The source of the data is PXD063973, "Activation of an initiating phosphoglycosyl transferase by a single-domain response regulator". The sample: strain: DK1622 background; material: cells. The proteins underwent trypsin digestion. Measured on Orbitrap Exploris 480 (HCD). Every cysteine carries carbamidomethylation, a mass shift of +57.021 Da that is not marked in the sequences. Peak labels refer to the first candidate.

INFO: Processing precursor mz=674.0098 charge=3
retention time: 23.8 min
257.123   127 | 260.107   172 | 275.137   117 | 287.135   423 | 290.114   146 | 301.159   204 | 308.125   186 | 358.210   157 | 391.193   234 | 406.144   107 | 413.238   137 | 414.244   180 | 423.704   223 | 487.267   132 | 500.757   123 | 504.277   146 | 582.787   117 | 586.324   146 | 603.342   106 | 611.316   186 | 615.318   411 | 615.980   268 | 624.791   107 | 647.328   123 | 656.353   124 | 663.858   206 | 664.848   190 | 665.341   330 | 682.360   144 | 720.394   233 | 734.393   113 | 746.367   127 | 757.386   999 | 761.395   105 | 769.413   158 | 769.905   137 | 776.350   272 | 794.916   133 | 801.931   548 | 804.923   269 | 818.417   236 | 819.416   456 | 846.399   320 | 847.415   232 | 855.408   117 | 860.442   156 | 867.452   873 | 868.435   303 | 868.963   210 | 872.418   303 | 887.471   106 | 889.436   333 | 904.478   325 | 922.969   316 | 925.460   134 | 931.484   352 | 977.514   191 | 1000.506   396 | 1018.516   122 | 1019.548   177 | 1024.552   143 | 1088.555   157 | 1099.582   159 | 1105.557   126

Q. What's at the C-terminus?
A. G (glycine).

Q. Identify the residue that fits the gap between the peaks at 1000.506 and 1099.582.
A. The interval measures 99.076 and matches valine (V), residue mass 99.068.

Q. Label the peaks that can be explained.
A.
mz,ion
257.12,y3-H2O
275.14,y3
287.14,b3
500.76,y10²⁺
611.32,int. PGKAEQ
663.86,y13²⁺
720.39,y14²⁺
757.39,y8
801.93,y15²⁺
867.45,y16²⁺
872.42,y9
922.97,y17-NH3²⁺
931.48,y17²⁺
1000.51,y10
1099.58,y11

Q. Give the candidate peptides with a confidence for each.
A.
#1 SAQMYLNLVKDPGKAEQAG	confident, 99%

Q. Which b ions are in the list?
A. b3.

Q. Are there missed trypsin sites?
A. 2 missed, following K10 and K14.